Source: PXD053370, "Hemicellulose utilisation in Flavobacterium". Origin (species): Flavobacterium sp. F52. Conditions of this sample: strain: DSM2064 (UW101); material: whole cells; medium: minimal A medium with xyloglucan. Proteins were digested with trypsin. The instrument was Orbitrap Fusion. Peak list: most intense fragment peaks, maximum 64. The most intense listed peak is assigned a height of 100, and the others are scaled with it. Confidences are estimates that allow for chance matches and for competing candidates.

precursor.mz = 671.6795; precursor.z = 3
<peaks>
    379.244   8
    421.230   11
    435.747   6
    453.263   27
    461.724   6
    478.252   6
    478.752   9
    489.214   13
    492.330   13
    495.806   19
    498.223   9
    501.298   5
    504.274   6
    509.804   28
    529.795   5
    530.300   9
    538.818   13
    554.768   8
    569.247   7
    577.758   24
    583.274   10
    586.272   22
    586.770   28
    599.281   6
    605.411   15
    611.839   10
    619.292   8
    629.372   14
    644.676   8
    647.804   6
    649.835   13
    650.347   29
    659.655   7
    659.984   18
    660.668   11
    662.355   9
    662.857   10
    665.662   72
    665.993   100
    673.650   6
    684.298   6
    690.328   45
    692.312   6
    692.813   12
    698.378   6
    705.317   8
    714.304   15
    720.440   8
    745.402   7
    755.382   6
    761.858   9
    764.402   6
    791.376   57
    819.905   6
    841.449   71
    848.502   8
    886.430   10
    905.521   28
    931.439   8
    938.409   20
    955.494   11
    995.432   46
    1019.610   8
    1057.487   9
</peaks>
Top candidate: KIHIIDQGLGM[Oxidation]TADEVEK [almost certain]
Modifications: oxidation on M11
Error: -4.1 ppm
Explained intensity: 43%
Bonds covered: 14 of 17
Neutral mass: 2012.017 Da
Order not fixed by the main ion series: K1-I2, V16-K18
Peak identities: 379.244 [b3] | 453.263 [b8^2] | 489.214 [y9-18^2] | 492.330 [b4] | 498.223 [y9^2] | 501.298 [b9-17^2] | 509.804 [b9^2] | 529.795 [b10-17^2] | 554.768 [y10^2] | 583.274 [y11^2] | 605.411 [b5] | 611.839 [b11^2] | 619.292 [y5] | 650.347 [precursor-64^3] | 662.355 [b12^2] | 662.857 [b12^2 isotope] | 690.328 [y6] | 720.440 [b6] | 755.382 [b14^2] | 791.376 [y7] | 819.905 [b15^2] | 848.502 [b7] | 886.430 [y16^2] | 905.521 [b8] | 931.439 [y9-64] | 938.409 [y8] | 995.432 [y9]